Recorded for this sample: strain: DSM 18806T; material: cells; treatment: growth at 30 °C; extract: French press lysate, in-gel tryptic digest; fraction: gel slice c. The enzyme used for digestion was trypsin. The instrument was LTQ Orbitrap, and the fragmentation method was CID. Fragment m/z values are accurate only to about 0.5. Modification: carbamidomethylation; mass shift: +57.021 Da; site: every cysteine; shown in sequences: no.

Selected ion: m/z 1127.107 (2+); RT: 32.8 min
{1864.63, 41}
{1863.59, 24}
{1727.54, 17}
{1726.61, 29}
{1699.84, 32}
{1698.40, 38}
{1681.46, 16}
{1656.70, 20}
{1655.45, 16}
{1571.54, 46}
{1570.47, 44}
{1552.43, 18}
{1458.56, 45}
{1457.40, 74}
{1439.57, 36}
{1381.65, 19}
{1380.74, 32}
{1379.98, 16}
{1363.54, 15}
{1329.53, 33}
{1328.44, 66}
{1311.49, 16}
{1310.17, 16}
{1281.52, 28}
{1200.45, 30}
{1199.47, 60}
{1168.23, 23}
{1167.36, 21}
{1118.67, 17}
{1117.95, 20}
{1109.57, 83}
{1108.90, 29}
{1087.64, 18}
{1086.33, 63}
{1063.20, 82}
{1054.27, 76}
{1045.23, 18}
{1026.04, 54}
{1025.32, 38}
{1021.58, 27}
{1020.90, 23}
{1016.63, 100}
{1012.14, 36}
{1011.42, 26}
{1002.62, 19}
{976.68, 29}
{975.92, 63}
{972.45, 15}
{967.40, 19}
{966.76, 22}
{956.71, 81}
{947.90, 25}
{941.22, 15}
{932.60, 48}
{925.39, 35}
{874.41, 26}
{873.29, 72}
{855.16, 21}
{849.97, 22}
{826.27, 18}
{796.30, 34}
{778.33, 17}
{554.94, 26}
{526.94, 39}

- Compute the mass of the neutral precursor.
  Result 2252.199 Da; calc: (m/z − 1.00728) × 2.

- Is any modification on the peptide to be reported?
  No modifications to list.

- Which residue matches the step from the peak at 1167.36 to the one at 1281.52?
  A gap of 114.16 fits asparagine (N), residue mass 114.04.

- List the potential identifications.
  VIEGGVKIEELNVGSMAHSVGK
Match probability: 99%
Close rivals: n/a

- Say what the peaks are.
  526.94 = y5, 554.94 = b6, 778.33 = b8-H2O, 796.30 = b8, 849.97 = y16^2, 873.29 = y9, 874.41 = y9 iso1, 925.39 = b9, 956.71 = y19^2, 972.45 = y10, 975.92 = b19^2, 1020.90 = y20^2, 1025.32 = b20^2, 1054.27 = b10, 1086.33 = y11, 1117.95 = precursor-H2O^2, 1167.36 = b11, 1199.47 = y12, 1200.45 = y12 iso1, 1281.52 = b12, 1311.49 = y13-NH3, 1328.44 = y13, 1329.53 = y13 iso1, 1363.54 = b13-NH3, 1380.74 = b13, 1381.65 = b13 iso1, 1457.40 = y14, 1458.56 = y14 iso1, 1570.47 = y15, 1571.54 = y15 iso1, 1655.45 = b16, 1698.40 = y16, 1726.61 = b17, 1727.54 = b17 iso1, 1863.59 = b18